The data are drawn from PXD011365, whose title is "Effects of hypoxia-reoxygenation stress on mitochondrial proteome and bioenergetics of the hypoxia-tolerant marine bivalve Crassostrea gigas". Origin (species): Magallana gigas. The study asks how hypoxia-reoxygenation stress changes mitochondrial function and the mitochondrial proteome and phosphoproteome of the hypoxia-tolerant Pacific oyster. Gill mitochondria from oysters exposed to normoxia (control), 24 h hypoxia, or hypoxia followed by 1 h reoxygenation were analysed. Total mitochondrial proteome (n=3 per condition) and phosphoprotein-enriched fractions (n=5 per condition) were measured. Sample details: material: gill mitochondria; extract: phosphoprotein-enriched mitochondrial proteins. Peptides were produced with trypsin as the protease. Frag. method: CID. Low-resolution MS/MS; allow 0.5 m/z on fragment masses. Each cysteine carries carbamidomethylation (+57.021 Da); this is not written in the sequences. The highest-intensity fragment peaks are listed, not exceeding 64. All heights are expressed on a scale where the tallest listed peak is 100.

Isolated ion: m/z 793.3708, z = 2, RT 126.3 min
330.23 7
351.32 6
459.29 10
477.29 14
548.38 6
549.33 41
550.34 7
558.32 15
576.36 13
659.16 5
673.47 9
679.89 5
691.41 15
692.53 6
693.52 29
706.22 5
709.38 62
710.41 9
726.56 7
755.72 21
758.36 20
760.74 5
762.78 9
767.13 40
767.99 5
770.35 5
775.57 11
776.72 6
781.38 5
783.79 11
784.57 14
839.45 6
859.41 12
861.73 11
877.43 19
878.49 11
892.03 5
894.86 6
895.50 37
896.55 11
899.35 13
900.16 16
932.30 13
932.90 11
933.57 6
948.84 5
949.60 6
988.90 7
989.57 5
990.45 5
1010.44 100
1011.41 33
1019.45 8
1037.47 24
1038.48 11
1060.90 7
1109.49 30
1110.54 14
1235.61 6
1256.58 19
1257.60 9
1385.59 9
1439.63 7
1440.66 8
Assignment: SIEFVDWCPTGFK
P(correct): 0.99
Close rivals: nothing close
Modified residues: only the fixed ones
Molecular formula: C74H104N16O21S
Mass error: -0.8 ppm
Cleavages seen: 9 of 12
Precursor neutral mass: 1584.727 Da
Order taken from the database: S1-I2, P9-T10, G11-F12
Matched peaks:
330.23 b3
351.32 y3
459.29 b4-H2O
477.29 b4
548.38 a5
549.33 y5
550.34 y5 M+1
558.32 b5-H2O
576.36 b5
691.41 b6
692.53 b6 M+1
693.52 y11^2
709.38 y6
710.41 y6 M+1
784.57 prec-H2O^2
859.41 b7-H2O
877.43 b7
878.49 b7 M+1
895.50 y7
896.55 y7 M+1
1010.44 y8
1011.41 y8 M+1
1019.45 b8-H2O
1037.47 b8
1038.48 b8 M+1
1109.49 y9
1110.54 y9 M+1
1235.61 b10
1256.58 y10
1257.60 y10 M+1
1385.59 y11
1439.63 b12